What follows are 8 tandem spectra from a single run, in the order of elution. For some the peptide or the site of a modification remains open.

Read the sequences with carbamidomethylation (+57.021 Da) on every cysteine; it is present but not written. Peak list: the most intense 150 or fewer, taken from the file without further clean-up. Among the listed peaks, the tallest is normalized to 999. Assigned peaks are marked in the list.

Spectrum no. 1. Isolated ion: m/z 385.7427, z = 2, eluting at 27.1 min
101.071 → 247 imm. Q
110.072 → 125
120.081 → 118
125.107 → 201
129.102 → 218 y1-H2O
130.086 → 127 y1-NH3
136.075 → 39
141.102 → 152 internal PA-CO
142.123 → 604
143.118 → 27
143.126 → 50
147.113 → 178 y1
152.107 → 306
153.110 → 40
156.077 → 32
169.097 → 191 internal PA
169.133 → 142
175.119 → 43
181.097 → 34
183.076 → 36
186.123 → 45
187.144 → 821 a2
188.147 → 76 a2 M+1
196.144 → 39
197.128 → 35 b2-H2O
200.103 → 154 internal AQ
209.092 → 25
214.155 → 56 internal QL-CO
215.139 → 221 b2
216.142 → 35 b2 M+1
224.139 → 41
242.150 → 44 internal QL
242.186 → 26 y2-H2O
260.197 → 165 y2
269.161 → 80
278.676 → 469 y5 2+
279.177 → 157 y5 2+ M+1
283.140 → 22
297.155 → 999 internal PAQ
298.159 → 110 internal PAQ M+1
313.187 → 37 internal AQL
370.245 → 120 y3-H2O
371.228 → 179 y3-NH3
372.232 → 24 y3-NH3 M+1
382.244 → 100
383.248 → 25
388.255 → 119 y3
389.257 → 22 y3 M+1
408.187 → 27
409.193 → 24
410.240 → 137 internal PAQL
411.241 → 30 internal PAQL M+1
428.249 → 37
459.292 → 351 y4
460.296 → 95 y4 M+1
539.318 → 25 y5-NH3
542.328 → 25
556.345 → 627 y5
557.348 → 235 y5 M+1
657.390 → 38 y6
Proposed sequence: LTPAQLK (0.99)
Modifications: none | Matched intensity: 74% | Measured neutral mass: 769.471 Da

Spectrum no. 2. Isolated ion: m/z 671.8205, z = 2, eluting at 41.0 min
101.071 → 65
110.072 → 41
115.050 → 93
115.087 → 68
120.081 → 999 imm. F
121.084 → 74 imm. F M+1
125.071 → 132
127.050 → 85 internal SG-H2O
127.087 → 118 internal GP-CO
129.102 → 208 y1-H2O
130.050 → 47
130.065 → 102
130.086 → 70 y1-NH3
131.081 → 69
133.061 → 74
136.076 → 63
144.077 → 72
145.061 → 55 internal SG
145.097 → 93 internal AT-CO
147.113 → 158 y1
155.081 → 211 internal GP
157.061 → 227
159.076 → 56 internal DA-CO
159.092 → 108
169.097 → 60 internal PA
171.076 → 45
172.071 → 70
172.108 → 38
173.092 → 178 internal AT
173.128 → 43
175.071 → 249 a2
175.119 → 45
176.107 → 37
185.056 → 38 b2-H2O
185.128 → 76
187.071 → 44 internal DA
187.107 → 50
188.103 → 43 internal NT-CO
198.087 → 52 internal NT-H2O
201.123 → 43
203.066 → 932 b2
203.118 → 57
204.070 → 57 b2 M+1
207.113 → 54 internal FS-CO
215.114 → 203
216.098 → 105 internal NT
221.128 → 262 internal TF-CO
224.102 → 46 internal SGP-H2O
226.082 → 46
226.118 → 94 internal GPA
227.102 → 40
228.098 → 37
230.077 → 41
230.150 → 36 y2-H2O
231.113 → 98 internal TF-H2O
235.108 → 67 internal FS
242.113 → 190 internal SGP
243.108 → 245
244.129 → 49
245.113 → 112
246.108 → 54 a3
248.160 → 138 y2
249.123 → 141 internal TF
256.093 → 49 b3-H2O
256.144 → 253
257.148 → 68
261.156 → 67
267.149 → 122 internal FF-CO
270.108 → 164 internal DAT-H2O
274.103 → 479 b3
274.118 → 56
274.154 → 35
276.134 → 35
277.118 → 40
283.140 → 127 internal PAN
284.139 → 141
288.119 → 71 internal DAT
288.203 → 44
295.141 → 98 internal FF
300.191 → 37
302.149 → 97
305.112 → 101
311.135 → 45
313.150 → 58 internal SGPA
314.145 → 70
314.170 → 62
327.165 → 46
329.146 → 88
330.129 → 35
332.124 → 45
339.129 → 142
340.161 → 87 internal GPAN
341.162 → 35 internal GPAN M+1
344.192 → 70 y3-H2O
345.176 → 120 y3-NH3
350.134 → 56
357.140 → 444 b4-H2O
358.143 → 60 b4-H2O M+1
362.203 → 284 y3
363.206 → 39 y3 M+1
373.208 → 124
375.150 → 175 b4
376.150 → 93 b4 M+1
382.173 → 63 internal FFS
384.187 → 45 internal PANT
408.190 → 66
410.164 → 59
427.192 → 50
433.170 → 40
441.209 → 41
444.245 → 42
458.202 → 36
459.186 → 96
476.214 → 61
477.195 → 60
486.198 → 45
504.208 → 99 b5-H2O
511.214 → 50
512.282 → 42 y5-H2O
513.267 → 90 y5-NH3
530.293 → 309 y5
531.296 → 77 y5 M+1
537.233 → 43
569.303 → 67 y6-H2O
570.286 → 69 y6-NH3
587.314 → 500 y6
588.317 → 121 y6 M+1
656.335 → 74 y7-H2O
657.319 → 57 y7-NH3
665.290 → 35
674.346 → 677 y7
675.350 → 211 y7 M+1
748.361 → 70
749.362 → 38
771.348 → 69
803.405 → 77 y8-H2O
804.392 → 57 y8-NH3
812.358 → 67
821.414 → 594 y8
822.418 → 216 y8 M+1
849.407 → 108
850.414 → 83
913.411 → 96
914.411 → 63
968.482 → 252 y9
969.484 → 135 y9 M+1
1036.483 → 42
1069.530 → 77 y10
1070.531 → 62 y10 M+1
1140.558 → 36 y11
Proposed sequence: SDATFFSGPANTK (0.99)
Modifications: none | Matched intensity: 68% | Measured neutral mass: 1341.626 Da

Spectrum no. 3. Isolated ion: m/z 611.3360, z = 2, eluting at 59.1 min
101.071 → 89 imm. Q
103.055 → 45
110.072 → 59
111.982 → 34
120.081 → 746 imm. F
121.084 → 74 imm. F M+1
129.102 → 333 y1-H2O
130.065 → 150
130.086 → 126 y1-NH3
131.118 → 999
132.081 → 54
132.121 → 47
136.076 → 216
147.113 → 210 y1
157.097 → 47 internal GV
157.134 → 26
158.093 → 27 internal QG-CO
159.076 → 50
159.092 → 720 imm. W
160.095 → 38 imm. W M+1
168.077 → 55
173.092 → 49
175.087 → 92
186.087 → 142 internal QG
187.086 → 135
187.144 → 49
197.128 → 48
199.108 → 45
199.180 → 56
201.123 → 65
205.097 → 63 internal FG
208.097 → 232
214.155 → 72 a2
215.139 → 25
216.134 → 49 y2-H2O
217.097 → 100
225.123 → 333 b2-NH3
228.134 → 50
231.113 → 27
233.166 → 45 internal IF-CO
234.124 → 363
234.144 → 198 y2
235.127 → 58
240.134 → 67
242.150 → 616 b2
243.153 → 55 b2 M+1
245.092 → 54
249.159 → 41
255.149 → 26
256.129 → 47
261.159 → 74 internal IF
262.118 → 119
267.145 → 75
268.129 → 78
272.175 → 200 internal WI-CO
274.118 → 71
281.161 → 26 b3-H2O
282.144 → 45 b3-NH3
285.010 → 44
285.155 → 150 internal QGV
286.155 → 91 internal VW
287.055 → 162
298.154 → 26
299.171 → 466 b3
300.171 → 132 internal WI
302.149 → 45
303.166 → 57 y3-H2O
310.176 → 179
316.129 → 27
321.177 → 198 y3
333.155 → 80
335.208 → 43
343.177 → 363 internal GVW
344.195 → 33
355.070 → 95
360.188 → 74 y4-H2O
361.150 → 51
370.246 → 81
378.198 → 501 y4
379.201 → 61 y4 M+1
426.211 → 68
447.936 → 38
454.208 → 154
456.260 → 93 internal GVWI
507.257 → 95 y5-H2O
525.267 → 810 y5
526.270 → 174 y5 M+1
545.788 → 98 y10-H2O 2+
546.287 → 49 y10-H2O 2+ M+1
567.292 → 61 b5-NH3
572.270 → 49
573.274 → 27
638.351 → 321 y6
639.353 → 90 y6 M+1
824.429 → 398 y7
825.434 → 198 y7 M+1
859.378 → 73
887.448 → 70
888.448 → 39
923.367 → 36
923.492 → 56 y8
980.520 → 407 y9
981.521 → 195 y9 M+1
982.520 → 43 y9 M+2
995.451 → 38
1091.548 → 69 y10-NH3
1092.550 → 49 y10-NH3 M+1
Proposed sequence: LQGVWIFGSSK (0.99)
Modifications: none | Matched intensity: 65% | Measured neutral mass: 1220.657 Da

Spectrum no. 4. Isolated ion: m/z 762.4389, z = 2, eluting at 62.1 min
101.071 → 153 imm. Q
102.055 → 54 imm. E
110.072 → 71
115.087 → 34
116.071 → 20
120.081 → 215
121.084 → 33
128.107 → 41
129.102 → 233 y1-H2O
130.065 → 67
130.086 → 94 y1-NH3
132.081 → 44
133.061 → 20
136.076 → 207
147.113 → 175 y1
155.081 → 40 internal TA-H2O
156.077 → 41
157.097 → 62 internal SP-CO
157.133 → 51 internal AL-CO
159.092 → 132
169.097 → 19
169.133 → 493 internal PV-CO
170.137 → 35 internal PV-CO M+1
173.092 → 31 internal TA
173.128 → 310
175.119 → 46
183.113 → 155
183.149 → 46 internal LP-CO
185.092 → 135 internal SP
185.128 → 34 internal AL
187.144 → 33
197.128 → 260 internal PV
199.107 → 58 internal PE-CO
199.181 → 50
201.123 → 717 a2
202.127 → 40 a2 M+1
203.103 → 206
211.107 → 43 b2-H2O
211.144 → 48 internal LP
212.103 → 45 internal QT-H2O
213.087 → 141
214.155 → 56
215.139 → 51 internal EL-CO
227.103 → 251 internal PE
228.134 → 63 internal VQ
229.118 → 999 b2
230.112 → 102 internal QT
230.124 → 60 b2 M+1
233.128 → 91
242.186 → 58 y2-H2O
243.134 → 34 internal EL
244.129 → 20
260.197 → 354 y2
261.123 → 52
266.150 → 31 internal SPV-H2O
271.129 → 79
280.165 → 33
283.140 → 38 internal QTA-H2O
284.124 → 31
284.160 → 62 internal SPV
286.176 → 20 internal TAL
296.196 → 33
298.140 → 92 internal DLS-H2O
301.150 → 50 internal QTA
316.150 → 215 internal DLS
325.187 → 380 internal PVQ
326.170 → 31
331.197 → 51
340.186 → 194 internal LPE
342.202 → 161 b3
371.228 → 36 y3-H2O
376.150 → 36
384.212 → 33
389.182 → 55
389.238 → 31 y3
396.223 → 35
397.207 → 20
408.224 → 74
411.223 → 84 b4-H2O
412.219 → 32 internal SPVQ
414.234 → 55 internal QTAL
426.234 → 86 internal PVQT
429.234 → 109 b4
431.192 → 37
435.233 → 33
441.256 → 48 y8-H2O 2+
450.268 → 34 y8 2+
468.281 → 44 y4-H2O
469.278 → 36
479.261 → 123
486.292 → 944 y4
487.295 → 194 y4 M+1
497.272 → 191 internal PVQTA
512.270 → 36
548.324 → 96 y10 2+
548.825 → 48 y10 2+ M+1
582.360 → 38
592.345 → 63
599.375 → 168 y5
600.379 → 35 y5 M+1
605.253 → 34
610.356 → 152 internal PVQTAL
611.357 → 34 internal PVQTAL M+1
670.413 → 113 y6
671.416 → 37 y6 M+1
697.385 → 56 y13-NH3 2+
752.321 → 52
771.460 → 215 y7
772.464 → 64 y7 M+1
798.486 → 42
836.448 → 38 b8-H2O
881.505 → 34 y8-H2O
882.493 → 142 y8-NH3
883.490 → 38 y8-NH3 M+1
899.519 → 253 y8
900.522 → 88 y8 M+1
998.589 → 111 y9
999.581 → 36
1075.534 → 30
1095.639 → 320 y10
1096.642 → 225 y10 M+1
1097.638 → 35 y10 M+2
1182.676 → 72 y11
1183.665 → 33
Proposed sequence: LDLSPVQTALPELK (0.99)
Modifications: none | Matched intensity: 76% | Measured neutral mass: 1522.863 Da

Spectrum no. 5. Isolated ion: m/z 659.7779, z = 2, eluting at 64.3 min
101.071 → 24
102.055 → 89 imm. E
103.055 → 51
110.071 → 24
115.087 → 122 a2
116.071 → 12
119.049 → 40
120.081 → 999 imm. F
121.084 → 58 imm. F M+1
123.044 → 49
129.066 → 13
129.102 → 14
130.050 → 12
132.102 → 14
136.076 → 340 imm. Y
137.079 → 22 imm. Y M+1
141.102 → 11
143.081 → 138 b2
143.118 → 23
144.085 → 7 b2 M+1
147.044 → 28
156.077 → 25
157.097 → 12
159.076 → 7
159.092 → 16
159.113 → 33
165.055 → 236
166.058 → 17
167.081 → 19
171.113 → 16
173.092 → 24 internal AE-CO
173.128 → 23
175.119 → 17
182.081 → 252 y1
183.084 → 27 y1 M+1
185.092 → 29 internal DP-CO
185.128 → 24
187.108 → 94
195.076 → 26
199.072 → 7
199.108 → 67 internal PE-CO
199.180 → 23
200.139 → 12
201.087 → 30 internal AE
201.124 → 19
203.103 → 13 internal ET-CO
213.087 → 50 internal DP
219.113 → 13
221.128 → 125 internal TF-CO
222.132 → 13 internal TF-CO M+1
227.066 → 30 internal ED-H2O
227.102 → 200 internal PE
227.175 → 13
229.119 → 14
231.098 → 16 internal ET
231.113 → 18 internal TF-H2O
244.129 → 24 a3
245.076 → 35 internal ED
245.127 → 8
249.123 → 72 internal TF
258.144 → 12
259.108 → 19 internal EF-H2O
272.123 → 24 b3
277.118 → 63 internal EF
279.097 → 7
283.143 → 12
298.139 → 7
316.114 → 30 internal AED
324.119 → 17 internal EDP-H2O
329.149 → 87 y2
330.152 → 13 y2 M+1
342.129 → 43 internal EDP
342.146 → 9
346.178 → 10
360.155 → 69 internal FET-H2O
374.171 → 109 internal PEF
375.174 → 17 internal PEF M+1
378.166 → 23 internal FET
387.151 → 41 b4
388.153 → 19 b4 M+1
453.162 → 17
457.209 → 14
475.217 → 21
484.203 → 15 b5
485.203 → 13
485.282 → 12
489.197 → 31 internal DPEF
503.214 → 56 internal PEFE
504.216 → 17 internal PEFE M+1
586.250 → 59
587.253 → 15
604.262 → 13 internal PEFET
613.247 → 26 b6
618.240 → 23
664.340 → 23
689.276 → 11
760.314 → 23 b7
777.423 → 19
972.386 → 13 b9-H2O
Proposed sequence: AAEDPEFETFY (0.99)
Modifications: none | Matched intensity: 74% | Measured neutral mass: 1317.541 Da

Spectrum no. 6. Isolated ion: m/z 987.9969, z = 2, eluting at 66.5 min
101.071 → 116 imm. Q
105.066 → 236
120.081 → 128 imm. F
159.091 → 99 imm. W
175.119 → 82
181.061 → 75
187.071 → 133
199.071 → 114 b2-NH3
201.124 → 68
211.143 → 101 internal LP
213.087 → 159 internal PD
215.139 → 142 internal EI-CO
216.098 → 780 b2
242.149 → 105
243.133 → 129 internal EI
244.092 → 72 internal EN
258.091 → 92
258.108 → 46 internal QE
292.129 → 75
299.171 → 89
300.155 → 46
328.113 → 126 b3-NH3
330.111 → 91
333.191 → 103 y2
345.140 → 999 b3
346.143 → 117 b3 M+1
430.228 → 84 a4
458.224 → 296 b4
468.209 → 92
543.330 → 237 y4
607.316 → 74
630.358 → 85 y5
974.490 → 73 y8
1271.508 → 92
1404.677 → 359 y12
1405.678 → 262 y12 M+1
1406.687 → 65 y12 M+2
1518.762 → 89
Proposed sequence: SQEILPDFATENSPLWK (0.99)
Modifications: none | Matched intensity: 77% | Measured neutral mass: 1973.979 Da

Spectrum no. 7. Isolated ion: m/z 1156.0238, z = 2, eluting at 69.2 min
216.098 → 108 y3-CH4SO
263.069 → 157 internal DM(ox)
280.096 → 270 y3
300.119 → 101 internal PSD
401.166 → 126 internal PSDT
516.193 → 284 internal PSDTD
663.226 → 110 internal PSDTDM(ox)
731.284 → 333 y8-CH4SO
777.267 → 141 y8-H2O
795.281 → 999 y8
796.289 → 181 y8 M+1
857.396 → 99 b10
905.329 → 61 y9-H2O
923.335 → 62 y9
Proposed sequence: VDGATGEVAGVFTAIQPSDTDM(ox)GG (0.60)
Measured neutral mass: 2310.033 Da

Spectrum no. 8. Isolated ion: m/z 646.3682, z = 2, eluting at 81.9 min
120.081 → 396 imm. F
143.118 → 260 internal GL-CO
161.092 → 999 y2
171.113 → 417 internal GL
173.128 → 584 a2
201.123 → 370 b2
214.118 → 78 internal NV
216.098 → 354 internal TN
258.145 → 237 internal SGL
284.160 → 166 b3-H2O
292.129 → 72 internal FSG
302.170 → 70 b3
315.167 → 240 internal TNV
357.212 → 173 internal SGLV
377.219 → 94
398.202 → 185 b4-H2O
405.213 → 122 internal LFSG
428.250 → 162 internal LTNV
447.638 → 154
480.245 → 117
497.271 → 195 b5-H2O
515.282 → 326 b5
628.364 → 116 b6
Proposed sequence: SLTNVLFSGLVAA (0.90)
Modifications: none | Matched intensity: 94% | Measured neutral mass: 1290.722 Da

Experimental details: The material is from Synechococcus elongatus PCC 7942 = FACHB-805. The study examines how thylakoid membranes and photosynthetic complexes are formed in the cyanobacterium Synechococcus elongatus PCC 7942. Thylakoid biogenesis was modulated by light: cultures were grown 14 days under growth light or high light, then the high-light culture was moved to low light for 5 days. Thylakoid membrane proteomes were compared across these stages by label-free quantification. Sample details: strain: PCC 7942; material: isolated thylakoid membranes; genotype: wild type; medium: BG11; treatment: growth light (40 µmol photons m-2 s-1); time: 14 days. The digest was prepared with trypsin. For these measurements the instrument was Q Exactive.